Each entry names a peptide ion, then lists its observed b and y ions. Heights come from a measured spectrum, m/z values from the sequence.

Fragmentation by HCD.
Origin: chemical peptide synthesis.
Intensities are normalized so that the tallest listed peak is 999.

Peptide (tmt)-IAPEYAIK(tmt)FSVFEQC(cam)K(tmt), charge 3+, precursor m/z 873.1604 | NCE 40
343.254 999 b1
376.276 440 y1
414.291 769 b2
511.344 20 b3
536.306 250 y2
640.387 210 b4
664.365 250 y3
672.918 190 b8++
746.452 80 b9++
789.968 130 b10++
793.408 210 y4
803.450 200 b5
815.955 100 y9++
839.503 70 b11++
872.497 270 y10++
874.487 290 b6
908.016 60 y11++
913.037 30 b12++
940.476 330 y5
977.558 30 b13++
987.571 140 b7
989.547 60 y12++
1039.544 120 y6
1041.587 30 b14++
1054.069 20 y13++
1102.595 160 y14++
1126.576 240 y7
1138.114 100 y15++
1273.645 240 y8
1630.903 50 y9

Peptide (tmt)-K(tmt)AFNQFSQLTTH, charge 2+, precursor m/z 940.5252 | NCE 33
156.077 999 y1
257.124 500 y2
358.172 290 y3
471.256 120 y4
587.428 280 b1
597.855 180 b6++
599.315 50 y5
641.371 350 b7++
658.465 100 b2
686.347 60 y6
705.401 639 b8++
761.943 350 b9++
805.534 100 b3
812.467 210 b10++
862.990 70 b11++
919.577 140 b4
1047.635 120 b5
1194.703 130 b6
1281.736 80 b7
1409.794 170 b8
1522.878 70 b9

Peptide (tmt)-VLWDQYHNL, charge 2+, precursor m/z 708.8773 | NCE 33
246.145 90 y2
329.239 529 b1
383.204 400 y3
442.323 210 b2
546.267 60 y4
586.309 480 b7++
628.402 160 b3
643.330 549 b8++
674.326 40 y5
743.429 579 b4
789.353 10 y6
871.488 869 b5
975.432 20 y7
1034.551 999 b6
1171.610 40 b7

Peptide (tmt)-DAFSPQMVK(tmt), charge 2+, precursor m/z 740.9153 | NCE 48
345.197 999 b1
376.276 370 y1
416.234 619 b2
475.344 140 y2
563.303 330 b3
606.385 100 y3
650.335 250 b4
734.443 30 y4
747.387 20 b5
831.496 50 y5
875.446 80 b6
1006.487 10 b7

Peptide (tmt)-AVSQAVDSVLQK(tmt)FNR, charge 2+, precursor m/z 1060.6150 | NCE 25
175.119 100 y1
289.162 50 y2
301.207 150 b1
400.276 240 b2
436.230 50 y3
487.308 70 b3
610.869 110 y8++
615.366 130 b4
686.403 150 b5
785.472 150 b6
793.488 100 y4
900.499 999 b7
910.515 50 y14++
921.547 90 y5
973.559 90 b14++
1034.631 110 y6
1086.599 80 b9
1199.683 80 b10
1220.731 889 y8
1327.742 50 b11
1335.758 120 y9
1434.827 40 y10
1505.864 70 y11
1720.954 100 y13